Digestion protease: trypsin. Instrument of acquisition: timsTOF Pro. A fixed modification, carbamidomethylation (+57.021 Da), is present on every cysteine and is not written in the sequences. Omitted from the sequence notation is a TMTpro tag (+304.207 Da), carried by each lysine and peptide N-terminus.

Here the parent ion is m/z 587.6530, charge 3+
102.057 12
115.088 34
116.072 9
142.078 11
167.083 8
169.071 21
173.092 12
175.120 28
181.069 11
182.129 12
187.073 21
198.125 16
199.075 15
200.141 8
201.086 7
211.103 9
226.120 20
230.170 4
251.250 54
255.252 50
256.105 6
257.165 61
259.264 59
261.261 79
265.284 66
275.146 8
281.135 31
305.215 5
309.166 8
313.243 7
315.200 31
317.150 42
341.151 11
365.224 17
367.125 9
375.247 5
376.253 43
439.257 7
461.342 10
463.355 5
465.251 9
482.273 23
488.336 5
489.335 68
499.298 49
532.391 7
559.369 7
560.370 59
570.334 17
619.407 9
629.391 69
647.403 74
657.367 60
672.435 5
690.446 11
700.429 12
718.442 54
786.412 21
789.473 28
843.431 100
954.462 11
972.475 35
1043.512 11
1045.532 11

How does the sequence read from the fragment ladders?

From precursor m/z 587.6530 and charge 3+, the neutral mass comes to 1759.937 Da.

In the y series, reading runs from the C-terminus and begins at water plus a proton (19.018):
y1 175.120: +156.102 = R
y(n) 499.298: +324.178 = a gap that this step does not resolve
y(n) 570.334: +71.036 = A
y(n) 657.367: +87.033 = S
y(n) 786.412: +129.045 = E
y(n) 843.431: +57.019 = G
y(n) 972.475: +129.044 = E
y(n) 1043.512: +71.037 = A
Delta (MH+ - last y): 717.43 = a gap that this step does not resolve

b ladder as read from the N-terminus, with a proton (1.007) as the base:
b1 376.253: +375.246 = A with the terminal +304.21
b2 489.335: +113.082 = L/I
b3 560.370: +71.035 = A
b4 647.403: +87.033 = S
b5 718.442: +71.039 = A
b6 789.473: +71.031 = A

Partial sequence: ALASAAEGESA[gap 324.178]R. L = Leu or Ile.

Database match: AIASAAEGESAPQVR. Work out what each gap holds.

PQV weighs 324.180, for the gap of 324.178.
Whole peptide: calculated 1759.939 Da, measured 1759.937.

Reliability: 0.99
Labelled peaks:
y(8): 843.43
b(4): 647.40
b(4)-H2O: 629.39
b(2): 489.34
y(6): 657.37
b(3): 560.37
b(5): 718.44
y(4): 499.30
b(1): 376.25
y(9): 972.48
b(6): 789.47
y(1): 175.12
y(4)-NH3: 482.27
internal EG: 187.07
y(7): 786.41
internal PQ: 226.12
y(5): 570.33
internal PQ-CO: 198.13
internal AE-CO: 173.09
b(5)-H2O: 700.43
y(10): 1043.51
a(5): 690.45
y(9)-H2O: 954.46
a(2): 461.34
a(4): 619.41
internal AE: 201.09
cleaved tag: 305.22